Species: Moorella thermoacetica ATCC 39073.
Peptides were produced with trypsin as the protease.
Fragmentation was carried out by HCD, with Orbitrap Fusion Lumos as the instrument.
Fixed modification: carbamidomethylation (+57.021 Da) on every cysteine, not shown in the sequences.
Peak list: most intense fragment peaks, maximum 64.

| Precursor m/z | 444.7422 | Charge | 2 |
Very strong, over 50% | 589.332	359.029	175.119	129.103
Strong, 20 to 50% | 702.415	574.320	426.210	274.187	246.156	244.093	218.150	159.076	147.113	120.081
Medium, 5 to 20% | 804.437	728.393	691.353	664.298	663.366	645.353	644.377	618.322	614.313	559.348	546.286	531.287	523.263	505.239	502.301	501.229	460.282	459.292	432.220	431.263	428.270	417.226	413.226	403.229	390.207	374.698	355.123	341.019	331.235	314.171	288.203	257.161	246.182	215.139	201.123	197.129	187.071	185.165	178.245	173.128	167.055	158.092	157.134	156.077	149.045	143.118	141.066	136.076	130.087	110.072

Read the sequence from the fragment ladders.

The precursor ion (m/z 444.7422, charge 2+) has a neutral mass of 887.470 Da.

Series: y; read from: C-terminus; start: water plus a proton (19.018):
y1 175.119: +156.101 = R
y2 274.187: +99.068 = V
y3 403.229: +129.042 = E
y4 502.301: +99.072 = V
y5 589.332: +87.031 = S
y6 702.415: +113.083 = L/I
Delta (MH+ - last y): 186.06 = perhaps W, or A + D, or E + G (order unknown)

Reading, N- to C-terminus: (186.06 Da)LSVEVR (unresolved stretches are given as masses). L = Leu or Ile.

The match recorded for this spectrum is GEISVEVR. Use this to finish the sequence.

GE accounts for the 186.06 gap (calc. 186.064).
The whole peptide comes to 887.471 Da, against 887.470 measured.

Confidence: 99%
Fragment annotation: y1 (175.119); y2 (274.187); y3 (403.229); y4 (502.301); y5 (589.332); y6 (702.415); b2 (187.071); y1-NH3 (158.092); y2-NH3 (257.161); a2 (159.076)
Likely also present: RPGDPPALVADAR (3+), giving y2 (246.156); b4 (426.210); y4 (432.220); b5 (523.263); y5 (531.287); y6 (644.377); b7 (691.353); b8 (804.437)